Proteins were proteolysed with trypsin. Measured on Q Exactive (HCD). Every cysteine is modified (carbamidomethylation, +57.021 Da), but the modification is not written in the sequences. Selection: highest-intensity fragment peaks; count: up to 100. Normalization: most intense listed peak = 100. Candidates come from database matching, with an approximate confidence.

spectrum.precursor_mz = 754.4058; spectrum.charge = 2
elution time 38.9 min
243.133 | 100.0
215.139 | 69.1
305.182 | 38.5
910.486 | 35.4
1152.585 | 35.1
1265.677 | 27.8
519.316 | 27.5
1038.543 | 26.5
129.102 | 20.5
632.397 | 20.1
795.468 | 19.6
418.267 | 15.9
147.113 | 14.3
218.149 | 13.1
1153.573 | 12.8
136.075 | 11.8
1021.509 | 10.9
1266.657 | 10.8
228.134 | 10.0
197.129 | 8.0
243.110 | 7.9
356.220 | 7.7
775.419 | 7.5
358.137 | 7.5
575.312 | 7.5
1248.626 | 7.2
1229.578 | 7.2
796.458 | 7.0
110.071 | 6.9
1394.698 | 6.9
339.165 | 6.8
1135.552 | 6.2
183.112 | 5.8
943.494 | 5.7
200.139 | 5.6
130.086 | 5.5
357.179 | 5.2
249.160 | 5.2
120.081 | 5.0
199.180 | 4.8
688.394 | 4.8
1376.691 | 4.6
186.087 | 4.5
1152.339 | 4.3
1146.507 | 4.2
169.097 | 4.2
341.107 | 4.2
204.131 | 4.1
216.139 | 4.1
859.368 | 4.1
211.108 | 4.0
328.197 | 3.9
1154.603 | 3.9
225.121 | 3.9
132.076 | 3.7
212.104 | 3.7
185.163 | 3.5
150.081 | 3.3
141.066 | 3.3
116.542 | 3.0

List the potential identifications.
IELNQDYLTISAK [high]

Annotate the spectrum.
129.102: y1-H2O, 130.086: y1-NH3, 136.075: imm Y, 147.113: y1, 200.139: y2-H2O, 215.139: a2, 216.139: a2 M+1, 218.149: y2, 225.121: b2-H2O, 228.134: int LN, 243.110: int NQ, 243.133: b2, 305.182: y3, 339.165: int ELN-H2O, 356.220: b3, 357.179: int ELN, 358.137: int NQD, 418.267: y4, 519.316: y5, 632.397: y6, 795.468: y7, 910.486: y8, 1021.509: y9-NH3, 1038.543: y9, 1135.552: y10-NH3, 1152.585: y10, 1248.626: y11-NH3, 1265.677: y11, 1376.691: y12-H2O, 1394.698: y12

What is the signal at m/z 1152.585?
The peak at m/z 1152.585 is the ion y10, which here means the last 10 residues (NQDYLTISAK), charge 1+.